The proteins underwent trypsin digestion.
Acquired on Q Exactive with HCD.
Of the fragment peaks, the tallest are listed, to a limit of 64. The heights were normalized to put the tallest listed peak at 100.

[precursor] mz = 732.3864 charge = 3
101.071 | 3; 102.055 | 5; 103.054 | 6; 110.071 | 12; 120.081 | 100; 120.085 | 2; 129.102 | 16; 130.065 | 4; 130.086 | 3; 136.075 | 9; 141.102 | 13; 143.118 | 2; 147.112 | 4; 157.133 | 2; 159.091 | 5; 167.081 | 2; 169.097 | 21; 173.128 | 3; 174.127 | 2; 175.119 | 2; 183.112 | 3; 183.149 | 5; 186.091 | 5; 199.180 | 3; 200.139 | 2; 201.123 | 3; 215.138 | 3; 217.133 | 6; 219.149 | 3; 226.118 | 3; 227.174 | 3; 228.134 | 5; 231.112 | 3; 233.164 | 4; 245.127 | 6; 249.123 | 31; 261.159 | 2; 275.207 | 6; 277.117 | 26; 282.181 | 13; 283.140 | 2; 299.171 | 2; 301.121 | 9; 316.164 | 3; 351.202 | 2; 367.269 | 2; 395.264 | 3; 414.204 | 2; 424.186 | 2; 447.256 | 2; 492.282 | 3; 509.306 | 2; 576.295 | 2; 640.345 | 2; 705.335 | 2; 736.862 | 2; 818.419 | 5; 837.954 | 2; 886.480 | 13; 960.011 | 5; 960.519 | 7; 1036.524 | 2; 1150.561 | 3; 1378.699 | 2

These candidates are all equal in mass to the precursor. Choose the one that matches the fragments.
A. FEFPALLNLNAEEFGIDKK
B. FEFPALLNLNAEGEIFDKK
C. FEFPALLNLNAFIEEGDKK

It's C: FEFPALLNLNAFIEEGDKK.

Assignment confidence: 99%
Interpreted peaks:
- 102.055: imm. E
- 120.081: imm. F
- 129.102: y1-H2O
- 130.086: y1-NH3
- 141.102: internal-PA-CO
- 147.112: y1
- 169.097: internal-PA
- 199.180: internal-LL-CO
- 200.139: internal-LN-CO
- 217.133: internal-FP-CO
- 227.174: internal-LL
- 228.134: internal-LN
- 233.164: internal-FI-CO
- 245.127: internal-FP
- 249.123: a2
- 261.159: internal-FI
- 275.207: y2
- 277.117: b2
- 282.181: internal-PAL
- 299.171: internal-LNA
- 316.164: internal-FPA
- 395.264: internal-PALL
- 424.186: b3
- 447.256: y4
- 509.306: internal-PALLN
- 576.295: y5
- 640.345: y17^3
- 705.335: y6
- 818.419: y7
- 837.954: y15^2
- 886.480: y16^2
- 960.011: y17^2
- 960.519: y17^2 iso1
- 1036.524: y9
- 1150.561: y10